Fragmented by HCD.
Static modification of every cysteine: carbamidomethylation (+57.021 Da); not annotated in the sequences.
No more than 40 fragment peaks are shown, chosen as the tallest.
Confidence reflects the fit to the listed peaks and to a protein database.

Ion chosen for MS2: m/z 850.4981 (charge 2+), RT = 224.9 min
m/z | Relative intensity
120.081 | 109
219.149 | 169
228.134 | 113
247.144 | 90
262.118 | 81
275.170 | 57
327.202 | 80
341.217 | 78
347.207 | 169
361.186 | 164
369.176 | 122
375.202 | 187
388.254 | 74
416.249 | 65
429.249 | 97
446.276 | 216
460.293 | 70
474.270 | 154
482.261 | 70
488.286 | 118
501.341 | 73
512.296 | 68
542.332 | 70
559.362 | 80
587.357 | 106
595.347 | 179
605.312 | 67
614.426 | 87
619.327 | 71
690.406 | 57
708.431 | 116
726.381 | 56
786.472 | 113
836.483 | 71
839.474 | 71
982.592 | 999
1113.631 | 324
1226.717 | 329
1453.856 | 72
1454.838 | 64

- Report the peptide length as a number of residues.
  Length: 16 residues.

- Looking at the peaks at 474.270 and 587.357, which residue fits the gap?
  Between the peaks lies a gap of 113.087, matching leucine or isoleucine (L/I), for which the residue mass is 113.084.

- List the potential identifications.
  * VFGGILMPVGDLLIQK, probability 99%

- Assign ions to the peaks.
  y2 (275.170) | y3 (388.254) | y4 (501.341) | y5 (614.426) | y7 (786.472) | y9 (982.592) | y10 (1113.631) | y11 (1226.717) | y14 (1453.856) | b2 (247.144) | b4 (361.186) | b5 (474.270) | b6 (587.357) | y13-17^2+ (690.406) | a2 (219.149) | a5 (446.276) | a6 (559.362) | GGI internal (228.134) | FGG internal (262.118) | GGIL internal (341.217) | PVGD internal (369.176) | FGGI internal (375.202) | PVGDL internal (482.261) | PVGDLL internal (595.347) | imm. F (120.081)